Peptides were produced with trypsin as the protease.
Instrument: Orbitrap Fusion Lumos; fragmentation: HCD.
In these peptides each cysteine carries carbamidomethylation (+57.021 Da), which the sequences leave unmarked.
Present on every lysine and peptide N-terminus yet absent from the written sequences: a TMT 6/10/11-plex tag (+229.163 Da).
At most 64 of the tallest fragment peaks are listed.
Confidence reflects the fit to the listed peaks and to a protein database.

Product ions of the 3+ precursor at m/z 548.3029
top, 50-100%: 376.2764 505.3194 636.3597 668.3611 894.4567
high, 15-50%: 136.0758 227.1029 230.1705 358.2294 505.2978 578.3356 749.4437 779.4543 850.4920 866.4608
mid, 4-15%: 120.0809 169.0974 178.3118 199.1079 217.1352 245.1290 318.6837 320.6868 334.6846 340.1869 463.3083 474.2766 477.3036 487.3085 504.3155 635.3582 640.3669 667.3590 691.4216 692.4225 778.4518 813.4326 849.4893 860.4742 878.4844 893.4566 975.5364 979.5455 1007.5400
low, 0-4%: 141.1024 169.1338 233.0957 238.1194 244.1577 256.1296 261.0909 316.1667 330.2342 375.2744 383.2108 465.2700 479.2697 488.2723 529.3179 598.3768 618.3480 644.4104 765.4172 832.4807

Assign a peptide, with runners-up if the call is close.
QFYPEIMEK
Confidence: confident
Close rivals: none close

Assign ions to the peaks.
120.08 is imm. F; 136.08 is imm. Y; 199.11 is internal PE-CO; 227.10 is internal PE; 230.17 is intact tag; 233.10 is internal ME-CO; 244.16 is y2-H2O++; 261.09 is internal ME; 318.68 is y3++; 330.23 is a1+; 340.19 is internal PEI; 358.23 is b1+; 376.28 is y1+; 477.30 is a2+; 479.27 is y6-H2O++; 487.31 is y2-H2O+; 488.27 is y6++; 505.30 is b2+; 505.32 is y2+; 618.35 is y3-H2O+; 636.36 is y3+; 640.37 is a3+; 668.36 is b3+; 749.44 is y4+; 765.42 is b4+; 860.47 is y5-H2O+; 866.46 is a5+; 878.48 is y5+; 894.46 is b5+; 975.54 is y6+; 979.55 is a6+; 1007.54 is b6+

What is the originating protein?
Selenium-binding protein 1 (SBP1, O23264), residues 430 to 438; number of other genes with the same peptide: 6.